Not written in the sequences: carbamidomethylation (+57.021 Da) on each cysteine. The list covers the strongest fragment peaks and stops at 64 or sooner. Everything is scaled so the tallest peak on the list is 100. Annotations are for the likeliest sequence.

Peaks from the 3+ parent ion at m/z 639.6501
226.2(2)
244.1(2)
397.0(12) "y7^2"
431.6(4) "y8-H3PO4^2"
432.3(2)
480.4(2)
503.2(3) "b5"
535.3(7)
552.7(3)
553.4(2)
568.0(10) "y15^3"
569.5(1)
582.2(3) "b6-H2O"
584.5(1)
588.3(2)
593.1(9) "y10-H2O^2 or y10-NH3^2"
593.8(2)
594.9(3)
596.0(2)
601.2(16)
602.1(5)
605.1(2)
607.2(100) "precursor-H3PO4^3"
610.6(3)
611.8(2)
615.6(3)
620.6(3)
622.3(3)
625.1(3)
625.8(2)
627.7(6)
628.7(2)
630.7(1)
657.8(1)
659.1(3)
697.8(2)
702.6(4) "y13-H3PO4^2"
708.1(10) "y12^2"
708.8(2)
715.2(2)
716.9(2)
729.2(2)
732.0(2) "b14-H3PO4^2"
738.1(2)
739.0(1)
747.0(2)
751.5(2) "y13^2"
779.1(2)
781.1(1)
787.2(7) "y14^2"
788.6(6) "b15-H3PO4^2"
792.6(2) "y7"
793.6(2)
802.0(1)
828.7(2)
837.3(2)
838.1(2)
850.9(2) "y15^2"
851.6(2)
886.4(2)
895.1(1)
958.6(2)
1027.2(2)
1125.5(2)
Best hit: TDKASPDQDS[Phospho]PPKLLPK 99%
Formula: C80H134N21O31P
Monoisotopic mass: 1915.9292 Da
Matched intensity: 60%
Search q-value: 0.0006
Order taken from the database: T1-D2, P6-S10, P11-K17

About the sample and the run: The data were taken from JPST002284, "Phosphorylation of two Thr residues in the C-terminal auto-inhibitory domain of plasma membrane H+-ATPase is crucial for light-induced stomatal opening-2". The sample analysed here came from Arabidopsis thaliana. Phosphoproteome analysis of Arabidopsis guard cell protoplasts from wild type and phot1-5 phot2-1 mutant, kept under red light with or without a blue light pulse. The aim is to find which H+-ATPase sites are phosphorylated in response to blue light in a phototropin-dependent way. Experimental condition: material: guard cell protoplasts; extract: phosphopeptide enrichment (HAMMOC titania). Enzymatic digestion was performed using trypsin. For these measurements the instrument was LTQ Orbitrap. Fragments were measured at unit resolution, so match them within 0.5 m/z.